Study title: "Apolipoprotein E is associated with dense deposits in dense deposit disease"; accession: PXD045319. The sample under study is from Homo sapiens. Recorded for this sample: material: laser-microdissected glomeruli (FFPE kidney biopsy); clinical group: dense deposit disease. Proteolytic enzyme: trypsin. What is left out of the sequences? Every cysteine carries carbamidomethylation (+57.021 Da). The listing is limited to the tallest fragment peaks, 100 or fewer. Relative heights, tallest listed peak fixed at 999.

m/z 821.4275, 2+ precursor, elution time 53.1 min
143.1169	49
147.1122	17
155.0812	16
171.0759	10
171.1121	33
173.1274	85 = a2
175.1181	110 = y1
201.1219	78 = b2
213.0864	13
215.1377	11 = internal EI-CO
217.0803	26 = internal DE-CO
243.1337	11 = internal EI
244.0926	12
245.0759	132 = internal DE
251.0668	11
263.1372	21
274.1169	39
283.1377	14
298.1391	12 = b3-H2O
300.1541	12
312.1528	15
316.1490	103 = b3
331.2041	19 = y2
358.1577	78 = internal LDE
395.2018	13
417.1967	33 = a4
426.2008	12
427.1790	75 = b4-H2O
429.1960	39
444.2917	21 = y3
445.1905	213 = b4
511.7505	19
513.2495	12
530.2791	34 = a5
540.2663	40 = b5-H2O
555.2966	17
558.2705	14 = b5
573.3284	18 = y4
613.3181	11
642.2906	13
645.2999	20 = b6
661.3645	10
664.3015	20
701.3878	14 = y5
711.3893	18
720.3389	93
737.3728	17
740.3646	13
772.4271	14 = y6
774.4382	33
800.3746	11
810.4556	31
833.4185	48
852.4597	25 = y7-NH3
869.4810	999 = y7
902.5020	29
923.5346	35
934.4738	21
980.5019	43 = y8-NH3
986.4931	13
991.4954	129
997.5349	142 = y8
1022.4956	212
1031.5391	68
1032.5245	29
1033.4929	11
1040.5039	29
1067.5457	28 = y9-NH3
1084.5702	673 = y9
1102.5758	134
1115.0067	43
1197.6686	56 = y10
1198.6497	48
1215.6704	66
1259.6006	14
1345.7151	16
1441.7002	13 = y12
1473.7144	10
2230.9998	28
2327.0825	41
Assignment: SLDEISQPAQELK(+27.99)R, fairly confident, 90%
Molecular formula: C69H116N20O26 | Error: +2.1 ppm | Explained intensity: 65% | Backbone bonds with an ion: 12 of 13 | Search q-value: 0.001 | Protein: Collagen alpha-3(VI) chain (COL6A3, P12111) | Residues whose order the peaks leave open: S1-L2